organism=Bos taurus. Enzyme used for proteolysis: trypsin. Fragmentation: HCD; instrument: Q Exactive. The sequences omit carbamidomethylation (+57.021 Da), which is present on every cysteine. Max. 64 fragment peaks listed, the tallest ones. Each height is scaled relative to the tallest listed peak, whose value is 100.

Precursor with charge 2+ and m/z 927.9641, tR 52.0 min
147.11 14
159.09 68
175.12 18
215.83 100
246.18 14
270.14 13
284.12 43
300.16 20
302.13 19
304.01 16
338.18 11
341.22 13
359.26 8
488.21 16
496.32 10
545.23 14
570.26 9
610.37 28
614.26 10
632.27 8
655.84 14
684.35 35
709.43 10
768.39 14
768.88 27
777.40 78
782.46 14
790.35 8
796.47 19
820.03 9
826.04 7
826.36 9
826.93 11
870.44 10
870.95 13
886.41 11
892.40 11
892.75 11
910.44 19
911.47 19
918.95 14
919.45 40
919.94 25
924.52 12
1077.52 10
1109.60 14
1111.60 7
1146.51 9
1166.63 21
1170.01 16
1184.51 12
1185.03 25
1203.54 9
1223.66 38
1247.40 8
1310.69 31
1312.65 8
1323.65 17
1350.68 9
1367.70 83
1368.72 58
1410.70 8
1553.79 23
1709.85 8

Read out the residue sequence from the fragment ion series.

Since the precursor at m/z 927.9641 has charge 2+, its neutral mass is 1853.914 Da.

With water plus a proton (19.018) as the starting point, the y ladder from the C-terminus reads:
y1 147.11: +128.09 = K
y2 246.18: +99.07 = V
y3 359.26: +113.08 = L/I
y4 496.32: +137.06 = H
y5 610.37: +114.05 = N
y6 709.43: +99.06 = V
y7 796.47: +87.04 = S
y8 924.52: +128.05 = Q
y10 1109.60: +185.08 = tentatively A + N, or G + Q, order unknown
y11 1166.63: +57.03 = G
y12 1223.66: +57.03 = G
y13 1310.69: +87.03 = S
y14 1367.70: +57.01 = G
y15 1553.79: +186.09 = W
Difference between MH+ and the last y ion: 301.13 = a gap, left open

b ladder, read from the N-terminal end, beginning with a proton (1.007):
b(n) 302.13: +301.12 = tentatively D + W, order unknown
b(n) 488.21: +186.08 = W
b(n) 545.23: +57.02 = G
b(n) 632.27: +87.04 = S

From these steps alone: [301.12]WGSGG[185.08]QSVNHLVK. Read L as L or I.

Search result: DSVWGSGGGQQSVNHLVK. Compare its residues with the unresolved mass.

The gap of 301.12 is DSV, calculated 301.127.
The gap of 185.08 is GQ, calculated 185.080.
The peptide's calculated mass is 1853.902 Da.

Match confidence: 0.90
Peak identities: {"147.11": "y1", "246.18": "y2", "359.26": "y3", "496.32": "y4", "610.37": "y5", "709.43": "y6", "796.47": "y7", "924.52": "y8", "1109.60": "y10", "1166.63": "y11", "1223.66": "y12", "1310.69": "y13", "655.84": "y13^2+", "1367.70": "y14", "684.35": "y14^2+", "1553.79": "y15", "777.40": "y15^2+", "826.93": "y16^2+", "870.44": "y17^2+", "302.13": "b3", "488.21": "b4", "545.23": "b5", "632.27": "b6", "1350.68": "y14-NH3", "768.39": "y15-H2O^2+", "768.88": "y15-NH3^2+", "284.12": "b3-H2O", "614.26": "b6-H2O", "918.95": "precursor-H2O^2+", "919.45": "precursor-NH3^2+", "159.09": "immonium W", "870.95": "y17^2+ isotope"}